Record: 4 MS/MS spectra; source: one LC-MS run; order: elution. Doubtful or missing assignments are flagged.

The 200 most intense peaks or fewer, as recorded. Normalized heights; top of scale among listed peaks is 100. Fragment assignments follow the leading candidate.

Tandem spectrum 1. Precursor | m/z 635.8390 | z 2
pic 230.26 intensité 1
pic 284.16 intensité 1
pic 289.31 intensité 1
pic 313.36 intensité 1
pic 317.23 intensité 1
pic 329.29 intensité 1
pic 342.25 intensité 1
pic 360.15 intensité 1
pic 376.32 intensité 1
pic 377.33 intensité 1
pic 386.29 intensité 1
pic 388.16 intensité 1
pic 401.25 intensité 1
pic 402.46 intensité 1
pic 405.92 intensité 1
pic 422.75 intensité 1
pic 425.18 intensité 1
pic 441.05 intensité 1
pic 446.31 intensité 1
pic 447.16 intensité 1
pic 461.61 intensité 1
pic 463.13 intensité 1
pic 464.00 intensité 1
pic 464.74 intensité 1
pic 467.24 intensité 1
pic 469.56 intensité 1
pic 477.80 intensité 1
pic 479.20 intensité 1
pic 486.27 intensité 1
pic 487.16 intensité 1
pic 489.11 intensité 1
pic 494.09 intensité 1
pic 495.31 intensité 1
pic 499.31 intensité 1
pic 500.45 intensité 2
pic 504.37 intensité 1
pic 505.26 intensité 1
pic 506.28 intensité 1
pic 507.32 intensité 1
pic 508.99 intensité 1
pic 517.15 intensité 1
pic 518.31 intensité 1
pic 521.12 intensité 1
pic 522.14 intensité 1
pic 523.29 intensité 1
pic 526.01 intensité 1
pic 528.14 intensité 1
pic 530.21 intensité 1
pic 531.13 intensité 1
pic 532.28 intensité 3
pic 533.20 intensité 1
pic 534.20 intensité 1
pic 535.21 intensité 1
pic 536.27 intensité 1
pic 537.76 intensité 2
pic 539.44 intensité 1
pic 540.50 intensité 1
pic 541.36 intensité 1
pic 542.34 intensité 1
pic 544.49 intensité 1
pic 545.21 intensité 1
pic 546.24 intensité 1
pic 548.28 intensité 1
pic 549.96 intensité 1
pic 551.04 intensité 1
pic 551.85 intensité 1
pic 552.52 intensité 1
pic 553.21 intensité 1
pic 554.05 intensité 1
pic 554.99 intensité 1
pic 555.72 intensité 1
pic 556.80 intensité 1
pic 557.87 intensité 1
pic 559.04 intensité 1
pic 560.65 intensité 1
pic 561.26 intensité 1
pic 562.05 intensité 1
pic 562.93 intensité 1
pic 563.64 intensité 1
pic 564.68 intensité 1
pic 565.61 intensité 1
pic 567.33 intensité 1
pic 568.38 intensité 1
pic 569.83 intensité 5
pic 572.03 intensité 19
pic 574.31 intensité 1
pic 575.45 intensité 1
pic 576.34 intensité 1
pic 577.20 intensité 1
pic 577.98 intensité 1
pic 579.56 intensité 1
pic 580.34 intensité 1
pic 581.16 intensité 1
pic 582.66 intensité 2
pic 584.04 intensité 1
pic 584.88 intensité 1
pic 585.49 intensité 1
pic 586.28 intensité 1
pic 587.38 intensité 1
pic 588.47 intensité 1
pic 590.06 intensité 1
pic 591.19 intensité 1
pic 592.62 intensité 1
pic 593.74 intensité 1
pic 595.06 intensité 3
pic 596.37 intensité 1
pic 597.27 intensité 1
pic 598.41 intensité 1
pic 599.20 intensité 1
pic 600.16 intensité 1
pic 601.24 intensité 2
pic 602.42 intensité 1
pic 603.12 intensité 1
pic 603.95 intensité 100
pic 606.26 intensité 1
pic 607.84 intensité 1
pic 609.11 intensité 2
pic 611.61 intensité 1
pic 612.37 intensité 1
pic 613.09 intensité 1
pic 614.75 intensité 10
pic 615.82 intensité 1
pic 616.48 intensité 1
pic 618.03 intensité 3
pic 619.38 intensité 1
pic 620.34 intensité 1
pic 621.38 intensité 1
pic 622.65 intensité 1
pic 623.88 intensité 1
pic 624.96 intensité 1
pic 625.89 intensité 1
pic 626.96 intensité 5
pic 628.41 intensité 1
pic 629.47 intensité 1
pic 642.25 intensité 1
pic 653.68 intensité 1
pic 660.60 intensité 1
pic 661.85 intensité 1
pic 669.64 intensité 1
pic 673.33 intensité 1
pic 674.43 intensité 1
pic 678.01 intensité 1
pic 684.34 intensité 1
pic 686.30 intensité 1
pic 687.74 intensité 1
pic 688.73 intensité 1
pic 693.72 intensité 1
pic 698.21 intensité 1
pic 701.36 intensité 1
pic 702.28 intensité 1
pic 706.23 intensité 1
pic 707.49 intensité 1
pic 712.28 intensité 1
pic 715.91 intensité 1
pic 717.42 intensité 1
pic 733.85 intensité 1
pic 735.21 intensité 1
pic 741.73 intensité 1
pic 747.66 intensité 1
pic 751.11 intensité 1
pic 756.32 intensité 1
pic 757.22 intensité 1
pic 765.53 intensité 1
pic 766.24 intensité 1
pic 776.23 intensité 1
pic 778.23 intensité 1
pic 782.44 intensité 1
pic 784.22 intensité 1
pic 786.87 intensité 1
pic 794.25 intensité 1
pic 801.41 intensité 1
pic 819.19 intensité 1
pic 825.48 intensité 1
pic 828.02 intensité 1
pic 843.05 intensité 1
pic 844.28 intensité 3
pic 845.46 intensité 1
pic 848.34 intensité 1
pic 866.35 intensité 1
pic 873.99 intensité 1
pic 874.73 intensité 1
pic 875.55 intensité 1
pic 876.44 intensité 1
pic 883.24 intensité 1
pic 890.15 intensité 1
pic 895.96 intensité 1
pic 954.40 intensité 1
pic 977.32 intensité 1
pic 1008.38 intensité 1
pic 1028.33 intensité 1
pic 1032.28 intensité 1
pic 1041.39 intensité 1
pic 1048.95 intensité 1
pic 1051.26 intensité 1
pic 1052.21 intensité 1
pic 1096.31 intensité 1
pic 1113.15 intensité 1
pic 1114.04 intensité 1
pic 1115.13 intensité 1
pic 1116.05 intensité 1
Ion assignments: p-H2O++ = 626.96
Hits: {"[TMT6plex]-SATIVM[Oxidation]M[Oxidation]TR": 0.60}

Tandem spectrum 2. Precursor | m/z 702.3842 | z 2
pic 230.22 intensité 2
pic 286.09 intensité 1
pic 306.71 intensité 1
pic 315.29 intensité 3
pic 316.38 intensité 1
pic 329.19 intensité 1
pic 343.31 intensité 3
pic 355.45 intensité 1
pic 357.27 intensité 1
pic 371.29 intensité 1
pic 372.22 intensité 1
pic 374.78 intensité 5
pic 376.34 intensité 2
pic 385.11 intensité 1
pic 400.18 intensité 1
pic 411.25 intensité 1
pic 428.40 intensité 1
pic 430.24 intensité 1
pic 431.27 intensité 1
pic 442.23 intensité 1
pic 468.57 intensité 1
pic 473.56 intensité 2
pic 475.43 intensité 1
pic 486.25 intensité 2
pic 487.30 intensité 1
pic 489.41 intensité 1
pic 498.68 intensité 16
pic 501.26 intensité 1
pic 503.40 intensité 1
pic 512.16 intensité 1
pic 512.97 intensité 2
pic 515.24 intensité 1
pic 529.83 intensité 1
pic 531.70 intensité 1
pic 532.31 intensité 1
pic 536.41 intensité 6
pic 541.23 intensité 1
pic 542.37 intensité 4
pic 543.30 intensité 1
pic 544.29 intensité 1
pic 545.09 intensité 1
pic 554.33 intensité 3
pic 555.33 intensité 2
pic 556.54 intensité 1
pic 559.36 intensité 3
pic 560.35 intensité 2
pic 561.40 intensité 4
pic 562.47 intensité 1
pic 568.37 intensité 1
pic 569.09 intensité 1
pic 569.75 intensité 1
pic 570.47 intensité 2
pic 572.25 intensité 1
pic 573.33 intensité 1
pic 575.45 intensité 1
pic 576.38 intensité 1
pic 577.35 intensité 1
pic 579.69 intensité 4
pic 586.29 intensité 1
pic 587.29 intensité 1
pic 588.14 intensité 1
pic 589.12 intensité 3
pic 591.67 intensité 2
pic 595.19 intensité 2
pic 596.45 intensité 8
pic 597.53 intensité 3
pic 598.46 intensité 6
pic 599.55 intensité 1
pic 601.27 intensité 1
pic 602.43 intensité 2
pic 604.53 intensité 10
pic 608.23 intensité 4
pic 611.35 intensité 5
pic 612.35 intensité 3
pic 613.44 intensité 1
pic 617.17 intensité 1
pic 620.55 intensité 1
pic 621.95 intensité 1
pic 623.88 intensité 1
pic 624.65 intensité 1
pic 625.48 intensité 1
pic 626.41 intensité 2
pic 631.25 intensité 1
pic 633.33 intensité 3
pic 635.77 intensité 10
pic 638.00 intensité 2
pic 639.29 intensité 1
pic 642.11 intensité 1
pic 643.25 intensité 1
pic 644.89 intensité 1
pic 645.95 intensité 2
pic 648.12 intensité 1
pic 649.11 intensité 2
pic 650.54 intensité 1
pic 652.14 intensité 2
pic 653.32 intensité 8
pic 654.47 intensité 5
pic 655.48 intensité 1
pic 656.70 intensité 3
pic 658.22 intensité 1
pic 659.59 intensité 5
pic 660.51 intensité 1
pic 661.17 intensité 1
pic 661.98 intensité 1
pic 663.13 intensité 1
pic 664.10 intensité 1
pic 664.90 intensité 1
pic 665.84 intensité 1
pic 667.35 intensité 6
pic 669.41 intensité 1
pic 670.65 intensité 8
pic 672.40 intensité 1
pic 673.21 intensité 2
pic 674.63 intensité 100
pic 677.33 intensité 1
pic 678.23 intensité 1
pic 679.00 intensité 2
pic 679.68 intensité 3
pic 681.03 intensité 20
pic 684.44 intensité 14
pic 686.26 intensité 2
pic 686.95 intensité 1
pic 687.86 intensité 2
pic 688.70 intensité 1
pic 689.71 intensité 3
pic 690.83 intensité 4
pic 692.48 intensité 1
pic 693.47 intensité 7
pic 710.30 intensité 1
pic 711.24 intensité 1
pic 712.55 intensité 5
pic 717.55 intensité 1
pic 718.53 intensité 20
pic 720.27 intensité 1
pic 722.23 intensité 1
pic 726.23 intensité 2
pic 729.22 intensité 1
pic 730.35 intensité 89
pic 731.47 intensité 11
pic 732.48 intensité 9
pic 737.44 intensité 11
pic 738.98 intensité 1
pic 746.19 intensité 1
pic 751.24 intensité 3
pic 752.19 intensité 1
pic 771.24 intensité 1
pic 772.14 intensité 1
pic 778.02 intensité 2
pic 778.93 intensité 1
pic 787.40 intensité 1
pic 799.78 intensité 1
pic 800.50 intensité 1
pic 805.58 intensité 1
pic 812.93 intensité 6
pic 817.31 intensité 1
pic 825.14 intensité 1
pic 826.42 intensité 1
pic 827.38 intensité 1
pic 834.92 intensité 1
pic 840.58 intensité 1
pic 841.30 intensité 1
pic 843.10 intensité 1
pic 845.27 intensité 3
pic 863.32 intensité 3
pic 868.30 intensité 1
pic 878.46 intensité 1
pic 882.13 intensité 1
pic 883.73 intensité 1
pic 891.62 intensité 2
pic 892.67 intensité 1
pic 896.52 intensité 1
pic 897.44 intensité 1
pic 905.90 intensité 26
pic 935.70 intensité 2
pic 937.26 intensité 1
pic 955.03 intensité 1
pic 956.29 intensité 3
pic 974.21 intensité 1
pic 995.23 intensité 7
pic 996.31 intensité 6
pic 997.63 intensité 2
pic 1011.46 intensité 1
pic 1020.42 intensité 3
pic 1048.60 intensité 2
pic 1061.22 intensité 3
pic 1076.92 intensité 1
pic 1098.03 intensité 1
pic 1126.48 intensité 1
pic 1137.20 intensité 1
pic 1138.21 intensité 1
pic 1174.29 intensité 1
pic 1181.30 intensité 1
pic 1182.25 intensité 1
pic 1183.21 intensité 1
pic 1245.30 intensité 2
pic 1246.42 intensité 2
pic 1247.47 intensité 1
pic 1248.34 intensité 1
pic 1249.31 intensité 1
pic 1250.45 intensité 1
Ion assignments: a1 = 315.29; b1 = 343.31; y1 = 376.34; y2 = 536.41; b3 = 559.36; y3 = 633.33; b4 = 674.63; p-H2O++ = 693.47; y4 = 730.35; y4 isotope = 731.47
Hits: {"[TMT6plex]-ISEDPPC[Carbamidomethyl]K[TMT6plex]": 0.99}
Modifications: a TMT 6/10/11-plex tag on the N-terminus, carbamidomethylation on C7 and a TMT 6/10/11-plex tag on K8
Theoretical neutral mass: 1402.7532 Da
Precursor error: +0.5 ppm
Protein: Growth arrest-specific protein 2 (GAS2, O43903)
Stretches of unproven order: S2-E3

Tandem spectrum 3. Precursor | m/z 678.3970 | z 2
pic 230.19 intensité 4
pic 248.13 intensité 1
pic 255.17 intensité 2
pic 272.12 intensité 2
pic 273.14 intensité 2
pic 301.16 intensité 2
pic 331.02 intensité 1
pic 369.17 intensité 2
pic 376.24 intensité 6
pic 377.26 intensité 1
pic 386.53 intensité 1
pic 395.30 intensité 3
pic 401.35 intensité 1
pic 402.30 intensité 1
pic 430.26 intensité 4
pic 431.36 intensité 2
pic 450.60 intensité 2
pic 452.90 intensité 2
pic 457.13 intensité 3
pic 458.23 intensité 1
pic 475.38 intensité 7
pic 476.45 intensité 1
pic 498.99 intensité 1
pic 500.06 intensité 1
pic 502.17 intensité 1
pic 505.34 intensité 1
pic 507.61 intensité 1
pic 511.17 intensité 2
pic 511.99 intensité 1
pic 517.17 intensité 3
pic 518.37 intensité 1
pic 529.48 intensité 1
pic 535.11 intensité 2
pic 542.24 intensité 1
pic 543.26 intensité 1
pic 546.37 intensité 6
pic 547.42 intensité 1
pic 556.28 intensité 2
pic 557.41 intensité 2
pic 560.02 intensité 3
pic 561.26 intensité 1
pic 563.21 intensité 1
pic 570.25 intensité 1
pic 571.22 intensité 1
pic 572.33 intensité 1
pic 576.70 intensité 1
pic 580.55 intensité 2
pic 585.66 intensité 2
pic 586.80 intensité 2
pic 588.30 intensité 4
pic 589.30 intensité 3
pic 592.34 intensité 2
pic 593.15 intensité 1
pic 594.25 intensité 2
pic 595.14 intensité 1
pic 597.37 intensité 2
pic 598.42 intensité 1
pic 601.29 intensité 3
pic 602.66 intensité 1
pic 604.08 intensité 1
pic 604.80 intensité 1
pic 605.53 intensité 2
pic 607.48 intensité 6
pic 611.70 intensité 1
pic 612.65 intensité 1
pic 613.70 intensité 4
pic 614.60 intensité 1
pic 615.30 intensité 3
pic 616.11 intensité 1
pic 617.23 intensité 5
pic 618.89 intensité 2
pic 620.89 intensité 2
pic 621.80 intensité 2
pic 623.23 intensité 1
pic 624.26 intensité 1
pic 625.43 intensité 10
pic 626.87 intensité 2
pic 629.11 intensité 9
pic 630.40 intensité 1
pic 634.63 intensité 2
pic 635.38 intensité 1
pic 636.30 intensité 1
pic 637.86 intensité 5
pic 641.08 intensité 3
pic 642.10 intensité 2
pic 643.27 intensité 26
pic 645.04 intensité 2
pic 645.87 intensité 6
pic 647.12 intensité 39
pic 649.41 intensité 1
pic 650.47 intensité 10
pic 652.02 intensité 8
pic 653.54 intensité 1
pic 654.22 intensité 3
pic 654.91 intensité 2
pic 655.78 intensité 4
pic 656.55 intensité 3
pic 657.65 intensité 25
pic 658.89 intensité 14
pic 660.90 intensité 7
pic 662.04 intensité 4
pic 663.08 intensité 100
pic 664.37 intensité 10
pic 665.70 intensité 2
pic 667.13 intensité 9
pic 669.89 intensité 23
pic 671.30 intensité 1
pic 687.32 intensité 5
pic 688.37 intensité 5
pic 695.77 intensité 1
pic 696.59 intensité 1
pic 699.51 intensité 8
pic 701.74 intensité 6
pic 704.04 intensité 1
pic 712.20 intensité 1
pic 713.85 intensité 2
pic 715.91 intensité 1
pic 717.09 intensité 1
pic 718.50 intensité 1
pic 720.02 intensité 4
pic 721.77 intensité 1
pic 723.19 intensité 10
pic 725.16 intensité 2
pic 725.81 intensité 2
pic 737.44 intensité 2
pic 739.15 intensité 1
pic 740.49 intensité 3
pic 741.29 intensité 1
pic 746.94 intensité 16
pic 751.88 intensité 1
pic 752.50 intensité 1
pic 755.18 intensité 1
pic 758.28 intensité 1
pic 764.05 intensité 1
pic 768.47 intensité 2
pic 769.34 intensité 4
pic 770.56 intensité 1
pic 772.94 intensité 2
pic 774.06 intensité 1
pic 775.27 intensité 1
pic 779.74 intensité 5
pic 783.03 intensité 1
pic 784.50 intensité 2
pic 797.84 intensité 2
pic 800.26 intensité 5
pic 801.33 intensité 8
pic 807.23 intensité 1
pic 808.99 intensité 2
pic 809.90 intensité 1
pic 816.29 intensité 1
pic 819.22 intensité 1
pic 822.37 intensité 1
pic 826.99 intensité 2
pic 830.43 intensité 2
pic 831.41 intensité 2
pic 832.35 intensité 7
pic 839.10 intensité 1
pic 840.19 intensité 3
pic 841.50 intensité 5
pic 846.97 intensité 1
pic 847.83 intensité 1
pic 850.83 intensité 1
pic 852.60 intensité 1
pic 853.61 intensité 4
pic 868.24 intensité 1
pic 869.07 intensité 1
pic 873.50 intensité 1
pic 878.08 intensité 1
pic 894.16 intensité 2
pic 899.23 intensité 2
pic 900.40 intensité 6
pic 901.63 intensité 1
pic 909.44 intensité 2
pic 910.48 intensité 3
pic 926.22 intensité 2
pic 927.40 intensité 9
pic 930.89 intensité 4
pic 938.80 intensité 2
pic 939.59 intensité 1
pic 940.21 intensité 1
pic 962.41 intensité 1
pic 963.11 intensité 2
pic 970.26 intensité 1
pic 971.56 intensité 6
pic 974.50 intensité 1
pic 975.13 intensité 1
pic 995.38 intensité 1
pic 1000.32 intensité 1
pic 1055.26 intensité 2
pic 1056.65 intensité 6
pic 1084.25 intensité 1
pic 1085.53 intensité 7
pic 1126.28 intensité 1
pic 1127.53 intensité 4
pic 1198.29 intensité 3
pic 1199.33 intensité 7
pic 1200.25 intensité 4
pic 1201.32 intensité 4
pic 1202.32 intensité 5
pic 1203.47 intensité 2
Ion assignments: y2-NH3 = 255.17; a1 = 273.14; b1 = 301.16; b2 = 430.26; y4 = 457.13; y4 isotope = 458.23; b3 = 517.17; b3 isotope = 518.37; y5 = 556.28; b4 = 588.30; b5 = 687.32; y7 = 768.47
Hits: {"[TMT6plex]-AESAVIVANPR": 0.90}
Modifications: a TMT 6/10/11-plex tag on the N-terminus
Theoretical neutral mass: 1354.7772 Da
Precursor error: +1.7 ppm
Protein: Reticulon-4 (RTN4, Q9NQC3)
Stretches of unproven order: A8-R11

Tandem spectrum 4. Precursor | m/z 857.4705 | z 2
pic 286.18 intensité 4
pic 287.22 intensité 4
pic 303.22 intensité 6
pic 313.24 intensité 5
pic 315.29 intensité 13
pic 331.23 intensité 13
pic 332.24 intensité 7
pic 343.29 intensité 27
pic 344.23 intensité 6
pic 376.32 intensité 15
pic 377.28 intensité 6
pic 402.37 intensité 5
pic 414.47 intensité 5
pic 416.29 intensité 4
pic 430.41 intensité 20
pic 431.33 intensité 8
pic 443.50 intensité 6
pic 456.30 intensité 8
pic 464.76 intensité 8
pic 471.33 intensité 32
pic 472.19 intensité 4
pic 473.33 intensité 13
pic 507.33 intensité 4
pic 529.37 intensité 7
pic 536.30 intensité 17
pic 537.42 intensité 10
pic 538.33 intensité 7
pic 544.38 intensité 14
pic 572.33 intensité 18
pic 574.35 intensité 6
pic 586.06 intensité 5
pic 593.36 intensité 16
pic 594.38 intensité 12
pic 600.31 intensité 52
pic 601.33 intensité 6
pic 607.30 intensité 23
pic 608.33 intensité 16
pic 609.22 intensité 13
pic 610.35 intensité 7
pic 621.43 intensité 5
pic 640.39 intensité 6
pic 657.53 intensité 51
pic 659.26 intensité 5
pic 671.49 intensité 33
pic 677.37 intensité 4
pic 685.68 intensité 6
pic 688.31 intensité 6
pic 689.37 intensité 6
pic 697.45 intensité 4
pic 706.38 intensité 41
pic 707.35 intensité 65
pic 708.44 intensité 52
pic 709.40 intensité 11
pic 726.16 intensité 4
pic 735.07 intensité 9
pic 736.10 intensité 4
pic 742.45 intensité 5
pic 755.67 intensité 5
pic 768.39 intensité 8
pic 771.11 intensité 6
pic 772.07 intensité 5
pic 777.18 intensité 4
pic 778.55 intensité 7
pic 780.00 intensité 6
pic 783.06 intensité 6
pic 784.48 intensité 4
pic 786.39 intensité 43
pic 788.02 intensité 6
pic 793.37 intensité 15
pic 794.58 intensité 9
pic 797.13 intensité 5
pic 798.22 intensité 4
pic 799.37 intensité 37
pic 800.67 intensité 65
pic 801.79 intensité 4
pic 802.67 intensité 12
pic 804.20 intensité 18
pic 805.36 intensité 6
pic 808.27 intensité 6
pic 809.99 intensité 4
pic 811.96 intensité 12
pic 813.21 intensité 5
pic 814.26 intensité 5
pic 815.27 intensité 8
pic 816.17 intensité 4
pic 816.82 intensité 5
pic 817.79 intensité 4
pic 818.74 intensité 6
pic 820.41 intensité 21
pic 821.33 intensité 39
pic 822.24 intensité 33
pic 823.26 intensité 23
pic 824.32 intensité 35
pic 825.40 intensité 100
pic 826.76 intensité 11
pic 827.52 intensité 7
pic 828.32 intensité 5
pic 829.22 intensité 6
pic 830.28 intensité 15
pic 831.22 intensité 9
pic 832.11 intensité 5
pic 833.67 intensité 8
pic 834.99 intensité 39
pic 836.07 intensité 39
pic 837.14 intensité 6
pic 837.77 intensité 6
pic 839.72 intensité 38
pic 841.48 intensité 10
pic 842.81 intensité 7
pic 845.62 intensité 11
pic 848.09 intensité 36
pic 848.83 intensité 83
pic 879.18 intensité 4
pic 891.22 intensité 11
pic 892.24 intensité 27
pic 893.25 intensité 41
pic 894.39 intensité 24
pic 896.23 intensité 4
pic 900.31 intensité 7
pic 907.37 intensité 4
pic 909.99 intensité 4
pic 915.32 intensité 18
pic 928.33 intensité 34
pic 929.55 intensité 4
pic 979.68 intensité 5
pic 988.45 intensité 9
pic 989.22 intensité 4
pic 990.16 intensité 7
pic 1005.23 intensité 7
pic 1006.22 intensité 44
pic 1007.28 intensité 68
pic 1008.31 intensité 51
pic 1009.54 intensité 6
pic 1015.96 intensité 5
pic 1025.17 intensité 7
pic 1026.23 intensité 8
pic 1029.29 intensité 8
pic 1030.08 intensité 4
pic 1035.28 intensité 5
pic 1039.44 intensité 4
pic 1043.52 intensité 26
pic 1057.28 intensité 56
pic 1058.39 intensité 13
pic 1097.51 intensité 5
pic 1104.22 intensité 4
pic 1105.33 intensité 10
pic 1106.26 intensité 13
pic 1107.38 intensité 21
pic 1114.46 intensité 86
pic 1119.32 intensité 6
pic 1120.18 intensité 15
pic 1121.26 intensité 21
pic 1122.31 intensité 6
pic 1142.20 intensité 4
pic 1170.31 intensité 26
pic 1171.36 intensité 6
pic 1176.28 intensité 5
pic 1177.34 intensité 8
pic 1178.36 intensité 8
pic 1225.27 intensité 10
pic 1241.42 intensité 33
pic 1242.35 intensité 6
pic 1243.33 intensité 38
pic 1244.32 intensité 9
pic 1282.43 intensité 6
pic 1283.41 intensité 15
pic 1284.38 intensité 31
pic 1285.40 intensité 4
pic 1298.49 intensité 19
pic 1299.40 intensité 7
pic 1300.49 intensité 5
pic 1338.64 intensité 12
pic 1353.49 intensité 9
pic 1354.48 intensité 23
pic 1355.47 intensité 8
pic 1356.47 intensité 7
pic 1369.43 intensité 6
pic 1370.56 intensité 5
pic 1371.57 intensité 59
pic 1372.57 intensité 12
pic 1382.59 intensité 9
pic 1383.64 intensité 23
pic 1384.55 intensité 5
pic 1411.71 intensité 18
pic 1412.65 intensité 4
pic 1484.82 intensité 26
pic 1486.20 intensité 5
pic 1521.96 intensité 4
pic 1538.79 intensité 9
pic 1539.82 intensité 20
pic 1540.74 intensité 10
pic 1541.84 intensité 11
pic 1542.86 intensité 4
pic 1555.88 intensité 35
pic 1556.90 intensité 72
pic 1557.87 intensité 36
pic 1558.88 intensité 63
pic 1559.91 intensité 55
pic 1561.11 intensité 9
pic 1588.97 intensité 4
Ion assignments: y2 = 303.22; b1 = 343.29; y3 = 416.29; b2 = 471.33; b2 isotope = 472.19; y4 = 473.33; y5 = 544.38; a3 = 572.33; b3 = 600.31; b3 isotope = 601.33; y7-H2O = 768.39; y7 = 786.39; b5 = 799.37; p-H2O++ = 848.09; y8 = 915.32; b6 = 928.33; b7-H2O = 1039.44; y9 = 1043.52; y10-NH3 = 1097.51; y10 = 1114.46; b9 = 1241.42; b9 isotope = 1242.35; b10 = 1298.49; b10 isotope = 1299.40; y12 = 1371.57; y12 isotope = 1372.57; a11 = 1383.64; b11 = 1411.71; b11 isotope = 1412.65; b12 = 1539.82; b12 isotope = 1540.74
Hits: {"[TMT6plex]-LQEAQEELAGLQR": 0.99}
Modifications: a TMT 6/10/11-plex tag on the N-terminus
Theoretical neutral mass: 1712.9260 Da
Precursor error: +0.3 ppm
Protein: CAP-Gly domain-containing linker protein 2 (CLIP2, Q9UDT6)
Stretches of unproven order: E7-L8

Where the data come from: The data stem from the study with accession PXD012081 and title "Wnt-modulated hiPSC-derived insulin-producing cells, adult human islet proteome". Species: Homo sapiens. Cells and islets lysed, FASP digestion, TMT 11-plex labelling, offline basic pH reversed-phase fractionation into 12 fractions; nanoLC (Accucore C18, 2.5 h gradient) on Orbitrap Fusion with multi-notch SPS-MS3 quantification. Sample details: run type: fraction series; material: hiPSC-derived pancreatic endocrine cells and adult pancreatic islets (mixed in TMT pool); extract: basic pH reversed-phase peptide fraction. Proteins were digested with trypsin. Tandem mass spectra were obtained on Orbitrap Fusion by means of CID fragmentation. Expect fragment mass errors of up to 0.5 m/z.